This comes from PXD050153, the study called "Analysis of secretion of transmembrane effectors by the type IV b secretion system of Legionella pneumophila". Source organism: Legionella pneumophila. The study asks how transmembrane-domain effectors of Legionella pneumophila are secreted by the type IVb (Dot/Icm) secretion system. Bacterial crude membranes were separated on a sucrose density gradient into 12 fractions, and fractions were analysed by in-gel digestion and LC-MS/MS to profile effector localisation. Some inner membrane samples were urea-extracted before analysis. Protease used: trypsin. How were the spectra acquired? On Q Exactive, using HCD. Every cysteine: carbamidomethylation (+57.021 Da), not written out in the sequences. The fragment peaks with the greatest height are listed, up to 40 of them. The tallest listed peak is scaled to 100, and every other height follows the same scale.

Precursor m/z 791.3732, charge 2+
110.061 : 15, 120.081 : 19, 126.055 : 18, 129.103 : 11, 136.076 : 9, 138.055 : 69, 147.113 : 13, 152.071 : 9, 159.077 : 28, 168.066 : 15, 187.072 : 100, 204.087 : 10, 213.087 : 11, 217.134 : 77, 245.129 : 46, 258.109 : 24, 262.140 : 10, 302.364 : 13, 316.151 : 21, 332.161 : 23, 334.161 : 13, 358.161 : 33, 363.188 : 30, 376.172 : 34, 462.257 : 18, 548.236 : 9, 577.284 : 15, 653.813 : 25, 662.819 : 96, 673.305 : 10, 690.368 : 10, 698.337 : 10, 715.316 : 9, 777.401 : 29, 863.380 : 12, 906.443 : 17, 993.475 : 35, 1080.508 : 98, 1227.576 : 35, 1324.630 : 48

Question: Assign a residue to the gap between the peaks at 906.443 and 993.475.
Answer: Gap 87.032: serine (S), residue mass 87.032.

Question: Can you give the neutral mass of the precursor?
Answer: The calculation (m/z − 1.00728) × 2 returns 1580.732 Da.

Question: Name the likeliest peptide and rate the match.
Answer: DAAPFSSESLDVTDK
How sure: firm, 99%

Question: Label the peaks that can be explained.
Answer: 187.07 is b2, 1080.51 is y10, 662.82 is y12++, 217.13 is PF-CO internal, 1324.63 is y12, 245.13 is PF internal, 1227.58 is y11, 993.48 is y9, 363.19 is y3, 777.40 is y7, 159.08 is a2, 653.81 is y12-H2O++, 258.11 is b3, 332.16 is PFS internal, 316.15 is SLD internal, 120.08 is immonium F, 462.26 is y4, 906.44 is y8, 577.28 is y5, 147.11 is y1, 129.10 is y1-H2O, 262.14 is y2, 698.34 is y13++, 690.37 is y6, 548.24 is PFSSE internal